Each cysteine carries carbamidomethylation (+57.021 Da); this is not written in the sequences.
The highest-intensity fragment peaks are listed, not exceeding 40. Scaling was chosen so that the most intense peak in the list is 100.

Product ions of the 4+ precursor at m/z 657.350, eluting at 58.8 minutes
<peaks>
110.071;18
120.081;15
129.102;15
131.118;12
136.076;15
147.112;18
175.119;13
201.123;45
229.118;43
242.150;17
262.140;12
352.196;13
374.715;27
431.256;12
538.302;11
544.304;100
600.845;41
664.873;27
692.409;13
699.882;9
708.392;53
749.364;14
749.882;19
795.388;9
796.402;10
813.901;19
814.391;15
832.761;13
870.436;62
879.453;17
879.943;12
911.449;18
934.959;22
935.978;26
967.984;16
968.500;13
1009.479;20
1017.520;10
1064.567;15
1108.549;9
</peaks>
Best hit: IQTLHVLSGDM[+15.9949]SQLPAGVRDFVAR
Probability: 90%
Modifications: oxidation on M11 | Share of listed intensity explained: 51% | Backbone bonds with an ion: 10 of 23 | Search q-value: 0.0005 | Precursor neutral mass: 2625.371 Da | Termini: one end was not made by the enzyme | Order taken from the database: I1-Q2, T3-H5, S8-D10, P15-A23
Ions assigned:
ion	m/z
imm. H	110.071
imm. F	120.081
y1+	175.119
internal-LS	201.123
b2+	242.150
internal-TLH	352.196
y10++	544.304
y11++	600.845
y12++	664.873
b6+	692.409
y13-NH3++	699.882
y13++	708.392
y17-CH4SO++	879.453
y17++	911.449
y18++	967.984
y19++	1017.520
b10+	1064.567

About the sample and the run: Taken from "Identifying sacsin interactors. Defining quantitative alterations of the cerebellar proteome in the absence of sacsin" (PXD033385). The study's record names Homo sapiens and Mus musculus. Experimental condition: strain: C57BL/6; material: cerebellum; genotype: Sacs knockout; extract: whole tissue lysate (8 M urea); method: Orbitrap Exploris 480. Proteins were proteolysed with trypsin. Frag. method: HCD.